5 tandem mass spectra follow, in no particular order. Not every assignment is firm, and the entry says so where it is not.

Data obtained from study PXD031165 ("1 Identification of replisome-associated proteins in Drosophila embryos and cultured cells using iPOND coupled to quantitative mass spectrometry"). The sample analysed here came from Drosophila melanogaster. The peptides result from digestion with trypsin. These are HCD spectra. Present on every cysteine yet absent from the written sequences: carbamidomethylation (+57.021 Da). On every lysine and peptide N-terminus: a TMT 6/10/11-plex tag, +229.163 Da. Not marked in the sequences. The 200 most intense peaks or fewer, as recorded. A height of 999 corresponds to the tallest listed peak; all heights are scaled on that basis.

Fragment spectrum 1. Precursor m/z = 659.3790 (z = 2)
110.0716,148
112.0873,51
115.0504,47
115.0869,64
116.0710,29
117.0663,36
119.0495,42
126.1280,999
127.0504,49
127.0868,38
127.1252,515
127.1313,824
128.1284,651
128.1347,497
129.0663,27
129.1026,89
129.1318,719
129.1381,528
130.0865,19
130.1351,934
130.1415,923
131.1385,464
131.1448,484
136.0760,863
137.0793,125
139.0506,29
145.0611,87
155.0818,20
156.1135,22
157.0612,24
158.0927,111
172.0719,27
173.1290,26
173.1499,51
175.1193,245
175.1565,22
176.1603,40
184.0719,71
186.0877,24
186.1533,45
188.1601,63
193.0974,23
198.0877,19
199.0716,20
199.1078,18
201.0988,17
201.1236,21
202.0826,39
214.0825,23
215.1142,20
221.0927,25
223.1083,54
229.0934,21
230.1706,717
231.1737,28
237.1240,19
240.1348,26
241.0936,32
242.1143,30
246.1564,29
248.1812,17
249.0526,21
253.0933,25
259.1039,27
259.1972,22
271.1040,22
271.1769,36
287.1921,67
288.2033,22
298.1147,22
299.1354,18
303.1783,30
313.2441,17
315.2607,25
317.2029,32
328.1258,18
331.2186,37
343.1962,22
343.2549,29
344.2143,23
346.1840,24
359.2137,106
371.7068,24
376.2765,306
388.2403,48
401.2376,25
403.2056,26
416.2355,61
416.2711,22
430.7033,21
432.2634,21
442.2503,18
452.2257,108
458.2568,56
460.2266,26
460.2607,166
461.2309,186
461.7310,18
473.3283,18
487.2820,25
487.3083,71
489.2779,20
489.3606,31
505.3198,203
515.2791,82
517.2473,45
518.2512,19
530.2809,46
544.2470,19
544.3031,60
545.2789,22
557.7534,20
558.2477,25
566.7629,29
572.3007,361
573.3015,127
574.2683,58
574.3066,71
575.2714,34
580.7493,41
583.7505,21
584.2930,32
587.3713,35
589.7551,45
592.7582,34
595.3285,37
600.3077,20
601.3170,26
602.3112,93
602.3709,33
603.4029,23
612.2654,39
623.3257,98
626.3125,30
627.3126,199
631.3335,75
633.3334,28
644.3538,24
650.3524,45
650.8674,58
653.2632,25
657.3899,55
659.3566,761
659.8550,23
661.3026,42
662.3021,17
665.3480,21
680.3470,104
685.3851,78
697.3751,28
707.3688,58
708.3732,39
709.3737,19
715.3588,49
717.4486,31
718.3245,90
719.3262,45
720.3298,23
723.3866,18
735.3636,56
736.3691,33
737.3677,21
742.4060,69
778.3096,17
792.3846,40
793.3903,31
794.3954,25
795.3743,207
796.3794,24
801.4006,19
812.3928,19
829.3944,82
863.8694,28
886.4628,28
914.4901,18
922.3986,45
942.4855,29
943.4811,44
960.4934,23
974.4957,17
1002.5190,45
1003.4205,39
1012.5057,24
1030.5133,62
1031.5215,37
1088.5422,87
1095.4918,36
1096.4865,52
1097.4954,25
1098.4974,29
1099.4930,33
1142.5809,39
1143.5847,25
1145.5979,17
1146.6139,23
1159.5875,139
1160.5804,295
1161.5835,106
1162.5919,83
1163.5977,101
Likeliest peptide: GENANNIK, probability 90%
PTMs: only the fixed ones
Elemental formula: C50[13C]8H98N14[15N]2O18
Share of listed intensity explained: 48%
Bonds covered: 7 of 7
Protein match: Leucine-rich PPR motif-containing protein, mitochondrial (bsf, Q9VJ86)
Explained peaks: reporter (126.13), reporter (130.14), reporter (130.14), reporter (127.13), reporter (129.13), whole tag (230.17), reporter (128.13), reporter (129.14), reporter (127.13), reporter (128.13), reporter (131.14), reporter (131.14), y1 (376.28), b6 (829.39), b1 (287.19), b2 (416.24), precursor-NH3 2+ (650.87), b5 (715.36), a2 (388.24), b3 (530.28), b4-NH3 (584.29), y4 (717.45), y2 (489.36), b7 (942.49), whole tag isotope (231.17), b4 (601.32), y3 (603.40), a1 (259.20), a7 (914.49)

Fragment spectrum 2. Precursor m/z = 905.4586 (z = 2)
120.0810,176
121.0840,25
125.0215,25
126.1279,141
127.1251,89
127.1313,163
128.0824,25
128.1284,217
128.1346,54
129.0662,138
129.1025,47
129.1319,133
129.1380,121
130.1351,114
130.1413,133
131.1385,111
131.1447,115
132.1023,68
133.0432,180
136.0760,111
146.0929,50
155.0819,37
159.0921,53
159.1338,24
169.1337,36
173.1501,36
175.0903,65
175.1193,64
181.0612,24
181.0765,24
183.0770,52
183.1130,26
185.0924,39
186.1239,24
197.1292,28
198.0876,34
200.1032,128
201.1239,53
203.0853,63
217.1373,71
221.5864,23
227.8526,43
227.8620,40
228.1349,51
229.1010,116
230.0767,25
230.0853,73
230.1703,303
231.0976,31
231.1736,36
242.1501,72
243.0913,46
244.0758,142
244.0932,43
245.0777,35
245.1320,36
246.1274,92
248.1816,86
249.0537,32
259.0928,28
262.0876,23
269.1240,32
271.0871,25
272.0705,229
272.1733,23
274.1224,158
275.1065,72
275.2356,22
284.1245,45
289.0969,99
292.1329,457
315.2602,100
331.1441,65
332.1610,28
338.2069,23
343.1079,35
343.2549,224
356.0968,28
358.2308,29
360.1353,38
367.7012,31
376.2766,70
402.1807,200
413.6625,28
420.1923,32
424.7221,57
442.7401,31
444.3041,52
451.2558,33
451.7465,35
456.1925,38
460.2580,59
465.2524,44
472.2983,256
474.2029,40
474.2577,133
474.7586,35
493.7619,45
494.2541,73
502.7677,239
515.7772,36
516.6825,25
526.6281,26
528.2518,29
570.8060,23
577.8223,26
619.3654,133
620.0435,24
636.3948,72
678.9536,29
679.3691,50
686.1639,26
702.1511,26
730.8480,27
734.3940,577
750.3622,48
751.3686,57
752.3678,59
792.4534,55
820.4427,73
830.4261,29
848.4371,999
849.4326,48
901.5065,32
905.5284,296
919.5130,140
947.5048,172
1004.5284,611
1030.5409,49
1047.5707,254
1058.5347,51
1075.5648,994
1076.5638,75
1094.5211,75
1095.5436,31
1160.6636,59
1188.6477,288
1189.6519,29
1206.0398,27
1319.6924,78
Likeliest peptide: IEFDNVGALMAQCL, probability 99%
PTMs: only the fixed ones
Elemental formula: C76[13C]4H129N18[15N]O24S2
Share of listed intensity explained: 67%
Bonds covered: 13 of 13
Protein match: Eukaryotic translation initiation factor 3 subunit K (eIF3k, Q9W2D9)
Explained peaks: b5 (848.44), b8 (1075.56), b7 (1004.53), b4 (734.39), y2 (292.13), whole tag (230.17), b9 (1188.65), b2 (472.30), a8 (1047.57), b1 (343.25), reporter (128.13), y3-H2O (402.18), imm(C(cam)) (133.04), imm(F) (120.08), b6 (947.50), reporter (127.13), y2-H2O (274.12), reporter (126.13), a6 (919.51), internal GA (129.07), reporter (129.13), reporter (130.14), b3 (619.37), internal AQ (200.10), reporter (129.14), reporter (131.14), reporter (130.14), reporter (131.14), a1 (315.26), internal QC (289.10), reporter (127.13), b10 (1319.69), b8 isotope (1076.56), a5 (820.44), internal GAL (242.15), internal LM-CO (217.14), y1 (132.10), internal MAQ (331.14), internal MA-CO (175.09), internal MA (203.09), reporter (128.13), a2 (444.30), b8-NH3 (1058.53), internal VGA (228.13), y4-NH3 (474.20), internal AQC (360.14), whole tag isotope (231.17), internal LM (245.13), y3 (420.19), b9 isotope (1189.65), b5-H2O (830.43), imm(F) isotope (121.08), internal DN (230.08)

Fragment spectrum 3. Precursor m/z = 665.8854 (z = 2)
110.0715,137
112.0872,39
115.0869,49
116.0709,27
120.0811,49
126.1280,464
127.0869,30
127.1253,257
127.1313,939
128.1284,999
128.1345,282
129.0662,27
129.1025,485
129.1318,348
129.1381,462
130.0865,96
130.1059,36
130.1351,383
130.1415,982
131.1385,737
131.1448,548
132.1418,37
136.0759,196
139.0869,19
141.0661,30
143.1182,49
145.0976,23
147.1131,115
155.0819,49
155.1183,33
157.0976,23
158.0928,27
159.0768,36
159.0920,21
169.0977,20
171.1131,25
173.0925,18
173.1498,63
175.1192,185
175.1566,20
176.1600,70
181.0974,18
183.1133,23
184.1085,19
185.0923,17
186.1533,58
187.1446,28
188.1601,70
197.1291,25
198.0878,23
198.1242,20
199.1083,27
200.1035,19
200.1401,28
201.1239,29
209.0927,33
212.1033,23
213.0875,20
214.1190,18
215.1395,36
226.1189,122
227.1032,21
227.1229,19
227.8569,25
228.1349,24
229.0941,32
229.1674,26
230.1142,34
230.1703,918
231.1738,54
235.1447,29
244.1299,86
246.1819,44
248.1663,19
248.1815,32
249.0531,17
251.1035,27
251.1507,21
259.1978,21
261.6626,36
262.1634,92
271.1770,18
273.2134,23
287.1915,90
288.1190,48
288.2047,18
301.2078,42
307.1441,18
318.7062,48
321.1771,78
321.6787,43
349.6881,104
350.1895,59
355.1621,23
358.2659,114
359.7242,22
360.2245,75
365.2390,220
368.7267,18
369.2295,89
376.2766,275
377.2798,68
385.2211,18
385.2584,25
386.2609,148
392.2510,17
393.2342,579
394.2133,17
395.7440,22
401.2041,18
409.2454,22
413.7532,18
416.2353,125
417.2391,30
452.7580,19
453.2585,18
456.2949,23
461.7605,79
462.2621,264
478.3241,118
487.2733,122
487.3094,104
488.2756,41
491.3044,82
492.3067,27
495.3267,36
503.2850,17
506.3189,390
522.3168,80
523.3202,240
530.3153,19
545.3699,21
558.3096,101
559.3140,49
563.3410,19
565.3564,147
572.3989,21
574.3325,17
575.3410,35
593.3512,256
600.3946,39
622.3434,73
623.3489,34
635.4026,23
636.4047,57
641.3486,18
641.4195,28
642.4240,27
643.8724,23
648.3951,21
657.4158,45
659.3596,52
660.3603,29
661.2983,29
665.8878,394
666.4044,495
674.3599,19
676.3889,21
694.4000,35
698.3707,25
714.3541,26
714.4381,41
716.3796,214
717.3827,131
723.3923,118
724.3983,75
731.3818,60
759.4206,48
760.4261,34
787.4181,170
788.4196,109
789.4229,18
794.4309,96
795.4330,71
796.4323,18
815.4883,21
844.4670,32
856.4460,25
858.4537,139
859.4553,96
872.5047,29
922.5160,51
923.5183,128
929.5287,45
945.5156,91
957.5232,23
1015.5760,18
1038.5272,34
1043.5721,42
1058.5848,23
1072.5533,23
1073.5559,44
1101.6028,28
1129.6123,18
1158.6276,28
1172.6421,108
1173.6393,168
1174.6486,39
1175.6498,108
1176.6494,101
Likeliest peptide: GVTIGGTGGNIR, probability 90%
PTMs: only the fixed ones
Elemental formula: C53[13C]4H100N17[15N]O18
Share of listed intensity explained: 46%
Bonds covered: 11 of 11
Protein match: Protein bunched, class 2/F/G isoform (bun, Q24523)
Explained peaks: reporter (128.13), reporter (130.14), reporter (127.13), whole tag (230.17), reporter (131.14), reporter (131.14), reporter (126.13), reporter (129.14), precursor 2+ (665.89), reporter (130.14), reporter (129.13), reporter (128.13), reporter (127.13), y1 (175.12), b2 (386.26), a2 (358.27), b3 (487.31), y10 (945.52), b1 (287.19), y8 (731.38), whole tag isotope (231.17), b5 (657.42), b9 (929.53), b10 (1043.57), b6 (714.44), imm(R-NH3) (112.09), b4 (600.39), reporter isotope (132.14), y9 (844.47), b8 (872.50), y1-NH3 (158.09), y8-NH3 (714.35), b7 (815.49), a4 (572.40), a1 (259.20), y7 (674.36), y2-NH3 (271.18), y3-NH3 (385.22), y2 (288.20), a10 (1015.58)

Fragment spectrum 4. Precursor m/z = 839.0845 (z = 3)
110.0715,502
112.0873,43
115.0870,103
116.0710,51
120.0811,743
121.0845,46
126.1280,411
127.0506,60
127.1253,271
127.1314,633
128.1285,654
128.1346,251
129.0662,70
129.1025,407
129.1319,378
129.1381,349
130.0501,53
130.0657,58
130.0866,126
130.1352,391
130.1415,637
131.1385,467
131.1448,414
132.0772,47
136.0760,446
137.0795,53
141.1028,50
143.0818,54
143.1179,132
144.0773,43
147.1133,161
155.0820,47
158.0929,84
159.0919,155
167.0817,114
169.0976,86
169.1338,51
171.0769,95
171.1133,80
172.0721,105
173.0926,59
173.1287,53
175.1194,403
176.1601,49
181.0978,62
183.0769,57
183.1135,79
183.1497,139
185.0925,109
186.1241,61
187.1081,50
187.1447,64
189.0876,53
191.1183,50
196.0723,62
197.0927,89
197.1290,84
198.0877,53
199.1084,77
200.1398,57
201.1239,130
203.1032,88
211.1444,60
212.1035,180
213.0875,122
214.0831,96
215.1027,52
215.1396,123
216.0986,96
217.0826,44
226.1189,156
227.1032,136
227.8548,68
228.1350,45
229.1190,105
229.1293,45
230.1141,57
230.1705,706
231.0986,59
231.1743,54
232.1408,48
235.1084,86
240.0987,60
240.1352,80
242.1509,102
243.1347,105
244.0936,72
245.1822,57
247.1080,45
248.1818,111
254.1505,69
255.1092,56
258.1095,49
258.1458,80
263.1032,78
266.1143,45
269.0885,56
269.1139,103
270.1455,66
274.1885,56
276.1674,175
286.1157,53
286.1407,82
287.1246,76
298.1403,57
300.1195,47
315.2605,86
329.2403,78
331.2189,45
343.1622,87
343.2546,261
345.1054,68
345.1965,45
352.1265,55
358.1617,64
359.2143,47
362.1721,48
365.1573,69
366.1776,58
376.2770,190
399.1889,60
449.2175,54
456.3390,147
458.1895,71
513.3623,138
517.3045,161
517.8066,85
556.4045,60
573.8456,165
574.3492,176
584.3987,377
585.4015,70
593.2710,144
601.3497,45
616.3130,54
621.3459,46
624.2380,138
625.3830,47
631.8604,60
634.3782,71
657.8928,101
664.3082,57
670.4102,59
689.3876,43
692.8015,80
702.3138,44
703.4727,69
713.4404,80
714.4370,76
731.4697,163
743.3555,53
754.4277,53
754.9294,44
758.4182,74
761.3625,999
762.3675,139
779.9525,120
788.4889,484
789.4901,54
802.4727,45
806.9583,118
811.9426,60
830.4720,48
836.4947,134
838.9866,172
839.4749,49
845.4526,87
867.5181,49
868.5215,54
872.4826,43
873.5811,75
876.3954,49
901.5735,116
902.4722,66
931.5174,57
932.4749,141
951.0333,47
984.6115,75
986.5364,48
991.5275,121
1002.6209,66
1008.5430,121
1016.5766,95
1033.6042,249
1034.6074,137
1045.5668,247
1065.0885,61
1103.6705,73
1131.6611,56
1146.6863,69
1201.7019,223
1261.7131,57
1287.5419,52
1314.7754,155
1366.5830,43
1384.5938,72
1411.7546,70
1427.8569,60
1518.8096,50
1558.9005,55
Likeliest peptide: LIGAFGLTEPNH[Oxidation]GSDPAGMETR, probability 80%; else LIGAFGLTEP[Oxidation]NHGSDPAGMETR, probability 15%
Protein match: glutaryl-CoA dehydrogenase (ETF) (152078_at, Q9VMC6)
Explained peaks (best match): y7 (761.36), imm(F) (120.08), whole tag (230.17), reporter (128.13), reporter (130.14), reporter (127.13), imm(H) (110.07), b6 (788.49), reporter (131.14), reporter (131.14), reporter (126.13), y1 (175.12), reporter (130.14), reporter (129.13), b4 (584.40), reporter (129.14), reporter (127.13), b1 (343.25), reporter (128.13), y2 (276.17), b5 (731.47), internal PAG (226.12), b2 (456.34), y5 (593.27), y7 isotope (762.37), internal PNH[Oxidation]GSD (624.24), b3 (513.36), b7 (901.57), internal IGA (242.15), a1 (315.26), y1-NH3 (158.09), y13 2+ (692.80), b8-H2O (984.61), a7 (873.58), a9 (1103.67), y13 (1384.59), b4 isotope (585.40), a5 (703.47), internal PNH[Oxidation] (365.16), b8 (1002.62), a4 (556.40), y6 (664.31), b9 (1131.66), b6 isotope (789.49), whole tag isotope (231.17), y7-H2O (743.36), y12 (1287.54), y8 (876.40), internal SDP (300.12), imm(F) isotope (121.08), imm(R-NH3) (112.09), y13-H2O (1366.58)

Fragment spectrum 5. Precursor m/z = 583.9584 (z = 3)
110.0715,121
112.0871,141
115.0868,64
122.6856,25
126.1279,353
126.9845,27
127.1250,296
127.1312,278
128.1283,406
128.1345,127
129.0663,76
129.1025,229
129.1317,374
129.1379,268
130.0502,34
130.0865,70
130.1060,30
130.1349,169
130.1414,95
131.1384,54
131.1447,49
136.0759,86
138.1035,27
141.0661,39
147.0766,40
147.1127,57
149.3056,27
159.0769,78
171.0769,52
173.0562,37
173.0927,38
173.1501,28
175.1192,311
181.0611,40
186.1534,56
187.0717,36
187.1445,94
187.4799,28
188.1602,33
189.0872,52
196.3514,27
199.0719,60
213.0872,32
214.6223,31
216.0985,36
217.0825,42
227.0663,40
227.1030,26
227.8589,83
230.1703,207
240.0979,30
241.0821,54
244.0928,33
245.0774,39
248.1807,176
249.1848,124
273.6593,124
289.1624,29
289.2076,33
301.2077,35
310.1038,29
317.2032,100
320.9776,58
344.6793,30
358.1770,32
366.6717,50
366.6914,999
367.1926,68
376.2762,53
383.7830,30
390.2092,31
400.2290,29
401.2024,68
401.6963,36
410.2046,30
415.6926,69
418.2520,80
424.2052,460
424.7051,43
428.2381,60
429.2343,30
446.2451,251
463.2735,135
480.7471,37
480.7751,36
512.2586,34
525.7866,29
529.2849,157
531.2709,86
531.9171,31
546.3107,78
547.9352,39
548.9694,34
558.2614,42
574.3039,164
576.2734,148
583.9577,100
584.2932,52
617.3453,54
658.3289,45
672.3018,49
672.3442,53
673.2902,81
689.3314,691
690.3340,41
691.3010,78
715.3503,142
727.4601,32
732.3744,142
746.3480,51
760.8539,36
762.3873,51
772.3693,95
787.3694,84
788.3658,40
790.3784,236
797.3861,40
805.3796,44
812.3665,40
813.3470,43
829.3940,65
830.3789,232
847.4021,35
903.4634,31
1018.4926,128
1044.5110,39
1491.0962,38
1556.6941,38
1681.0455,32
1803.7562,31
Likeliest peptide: SEQDTLDGETNRR, probability 99%
PTMs: only the fixed ones
Elemental formula: C66[13C]4H117N22[15N]O29
Share of listed intensity explained: 69%
Bonds covered: 9 of 12
Protein match: Structural maintenance of chromosomes protein (SMC1, Q9VCD8)
Explained peaks: y6 2+ (366.69), b4 (689.33), y7 2+ (424.21), reporter (128.13), reporter (129.13), reporter (126.13), y1 (175.12), reporter (127.13), reporter (127.13), reporter (129.14), b2 (446.25), b5 (790.38), y7-NH3 (830.38), whole tag (230.17), reporter (130.13), b3 (574.30), y4-NH3 (529.28), y6-NH3 (715.35), y6 (732.37), imm(R-NH3) (112.09), b7 (1018.49), reporter (128.13), y4 2+ (273.66), precursor 3+ (583.96), b1 (317.20), reporter (130.14), b5-H2O (772.37), y9 2+ (531.27), a2 (418.25), internal GE-CO (159.08), y4 (546.31), y7-NH3 2+ (415.69), y6 2+ isotope (367.19), y7-H2O (829.39), internal DT-H2O (199.07), b2-H2O (428.24), reporter (131.14), precursor 3+ isotope (584.29), internal DT-CO (189.09), a5 (762.39), b4-NH3 (672.30), reporter (131.14), y5-NH3 (658.33), y7 2+ isotope (424.71), internal DT (217.08), b4 isotope (690.33), y9-NH3 (1044.51), internal DG (173.06), y8 2+ (480.75), internal TN (216.10), internal GE (187.07), y7 (847.40), a1 (289.21), internal QD (244.09), y6-NH3 2+ (358.18), y3-NH3 2+ (214.62), b6 (903.46)